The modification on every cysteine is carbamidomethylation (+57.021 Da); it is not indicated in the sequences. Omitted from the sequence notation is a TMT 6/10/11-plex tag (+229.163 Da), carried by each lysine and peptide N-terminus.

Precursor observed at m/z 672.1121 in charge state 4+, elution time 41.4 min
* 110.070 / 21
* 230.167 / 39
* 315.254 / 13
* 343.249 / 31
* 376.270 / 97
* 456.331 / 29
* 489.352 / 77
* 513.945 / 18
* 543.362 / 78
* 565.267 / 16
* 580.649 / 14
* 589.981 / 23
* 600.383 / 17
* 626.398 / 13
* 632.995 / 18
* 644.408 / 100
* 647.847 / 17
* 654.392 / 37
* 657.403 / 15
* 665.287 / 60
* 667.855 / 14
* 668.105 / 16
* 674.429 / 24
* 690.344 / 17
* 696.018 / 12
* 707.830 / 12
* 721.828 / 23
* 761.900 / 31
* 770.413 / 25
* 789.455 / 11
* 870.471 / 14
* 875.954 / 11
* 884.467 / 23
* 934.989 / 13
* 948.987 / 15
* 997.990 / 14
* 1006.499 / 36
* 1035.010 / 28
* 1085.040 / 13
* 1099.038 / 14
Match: RIVENGQERVEVEEDGQLK
Posterior probability: 0.90
Competing matches: none close
Modified residues: only the fixed ones
Chemical formula: C108[13C]8H195N31[15N]2O39
Share of listed intensity explained: 56%
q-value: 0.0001
Protein: DnaJ homolog subfamily B member 6 (Dnajb6, O54946)
Residues: 208-226
Organism: Mus musculus
Observed mass: 2684.419 Da
Order not fixed by the main ion series: R1-E11, V12-E13
Annotated peaks: 230.167 is whole tag | 376.270 is y1 | 489.352 is y2 | 513.945 is b11+++ | 589.981 is b13+++ | 600.383 is y3-NH3 | 632.995 is b14+++ | 647.847 is b9-NH3++ | 657.403 is y4-NH3 | 667.855 is parent-NH3++++ | 668.105 is parent-NH3++++ 13C | 674.429 is y4 | 690.344 is b16+++ | 761.900 is b11-NH3++ | 770.413 is b11++ | 789.455 is y5 | 875.954 is b13-NH3++ | 884.467 is b13++ | 948.987 is b14++ | 997.990 is b15-NH3++ | 1006.499 is b15++ | 1035.010 is b16++ | 1085.040 is y17-H2O++ | 1099.038 is b17++

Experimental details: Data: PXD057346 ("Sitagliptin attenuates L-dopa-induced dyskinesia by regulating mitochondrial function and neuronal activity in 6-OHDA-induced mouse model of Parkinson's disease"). Species: Mus musculus. Sample conditions: run type: fraction series; material: striatum; mixed conditions: vehicle + L-dopa and sitagliptin + L-dopa; fraction: fraction 01. Cleavage enzyme: trypsin. MS/MS on Orbitrap Exploris 240, fragmentation by HCD.